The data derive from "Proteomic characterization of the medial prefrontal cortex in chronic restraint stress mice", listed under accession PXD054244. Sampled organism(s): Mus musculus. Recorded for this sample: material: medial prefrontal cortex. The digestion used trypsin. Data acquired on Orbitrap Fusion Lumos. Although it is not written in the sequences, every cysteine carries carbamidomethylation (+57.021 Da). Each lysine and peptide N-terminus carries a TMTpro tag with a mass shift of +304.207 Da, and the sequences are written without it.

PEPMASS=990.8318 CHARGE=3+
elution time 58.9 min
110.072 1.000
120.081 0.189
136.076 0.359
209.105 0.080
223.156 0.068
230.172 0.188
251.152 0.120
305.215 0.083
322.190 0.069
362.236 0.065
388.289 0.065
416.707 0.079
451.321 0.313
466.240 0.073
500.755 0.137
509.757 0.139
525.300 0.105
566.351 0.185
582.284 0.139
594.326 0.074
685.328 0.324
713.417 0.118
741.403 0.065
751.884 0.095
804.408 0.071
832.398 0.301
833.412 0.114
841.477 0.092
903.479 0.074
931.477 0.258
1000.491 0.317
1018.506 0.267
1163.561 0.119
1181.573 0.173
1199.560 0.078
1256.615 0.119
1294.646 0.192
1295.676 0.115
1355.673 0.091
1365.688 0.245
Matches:
1. GYCFVSYLAHLVGDQDQFDK	0.90
Modified residues: only the fixed ones; Formula: C123[13C]14H202N28[15N]4O39S; Theoretical neutral mass: 2969.4879 Da; Mass error: -4.8 ppm; Bonds covered: 16 of 19; Source protein: Aminopeptidase B (Rnpep, Q8VCT3); Taxon: Mus musculus; Measured neutral mass: 2969.474 Da
Marked peaks:
110.072 imm H
136.076 imm Y
685.328 b3
1000.491 b6-H2O
451.321 y1
832.398 b4
1018.506 b6
931.477 b5
1365.688 b9
1294.646 b8
120.081 imm F
566.351 y2
1181.573 b7
251.152 int HL
1163.561 b7-H2O
1256.615 y8
713.417 y3
525.300 b2
751.884 b10^2+
841.477 y4
1355.673 y9
305.215 tag ion
209.105 int AH
903.479 a5
804.408 a4
322.190 int LAH
223.156 int HL-CO
362.236 b1